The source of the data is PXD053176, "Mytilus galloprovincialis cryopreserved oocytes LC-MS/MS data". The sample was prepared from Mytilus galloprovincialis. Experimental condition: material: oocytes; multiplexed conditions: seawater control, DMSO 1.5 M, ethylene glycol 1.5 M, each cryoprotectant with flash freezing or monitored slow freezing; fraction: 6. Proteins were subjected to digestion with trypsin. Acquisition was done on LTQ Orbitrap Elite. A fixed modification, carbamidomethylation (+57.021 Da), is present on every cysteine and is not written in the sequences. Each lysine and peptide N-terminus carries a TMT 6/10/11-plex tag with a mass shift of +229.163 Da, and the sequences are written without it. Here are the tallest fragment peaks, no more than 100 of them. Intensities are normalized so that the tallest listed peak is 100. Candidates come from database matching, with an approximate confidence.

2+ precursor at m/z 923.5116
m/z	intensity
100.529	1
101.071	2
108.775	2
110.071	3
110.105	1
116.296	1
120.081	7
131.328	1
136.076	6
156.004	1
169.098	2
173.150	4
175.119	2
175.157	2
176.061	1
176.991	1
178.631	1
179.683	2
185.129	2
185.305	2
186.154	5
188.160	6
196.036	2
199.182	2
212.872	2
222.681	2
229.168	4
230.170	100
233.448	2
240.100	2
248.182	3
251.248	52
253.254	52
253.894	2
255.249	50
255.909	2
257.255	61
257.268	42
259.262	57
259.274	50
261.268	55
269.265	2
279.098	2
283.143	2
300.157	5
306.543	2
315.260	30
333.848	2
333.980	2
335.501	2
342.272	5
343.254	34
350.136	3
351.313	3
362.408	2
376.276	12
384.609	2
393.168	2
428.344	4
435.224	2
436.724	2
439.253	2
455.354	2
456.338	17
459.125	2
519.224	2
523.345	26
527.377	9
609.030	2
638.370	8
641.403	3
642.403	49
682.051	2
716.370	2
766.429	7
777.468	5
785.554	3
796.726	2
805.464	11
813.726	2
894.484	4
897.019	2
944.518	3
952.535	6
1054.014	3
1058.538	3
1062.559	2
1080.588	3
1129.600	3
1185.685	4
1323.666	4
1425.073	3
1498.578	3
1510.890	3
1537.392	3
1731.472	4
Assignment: ILADYFQQDFK, probability 0.99
Calculated monoisotopic mass: 1845.0078 Da | Error: +0.4 ppm | Matched intensity: 38% | Bonds covered: 10 of 10 | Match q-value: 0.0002 | Observed mass: 1845.009 Da | Order not shown by the fragments: none
Interpreted peaks: 230.170 whole tag; 642.403 b4; 343.254 b1; 315.260 a1; 523.345 y2; 456.338 b2; 376.276 y1; 805.464 b5; 527.377 b3; 638.370 y3; 120.081 immonium F; 766.429 y4; 136.076 immonium Y; 952.535 b6; 300.157 internal LAD; 777.468 a5; 1323.666 b9; 894.484 y5; 428.344 a2; 1080.588 b7; 350.136 internal ADY; 101.071 immonium Q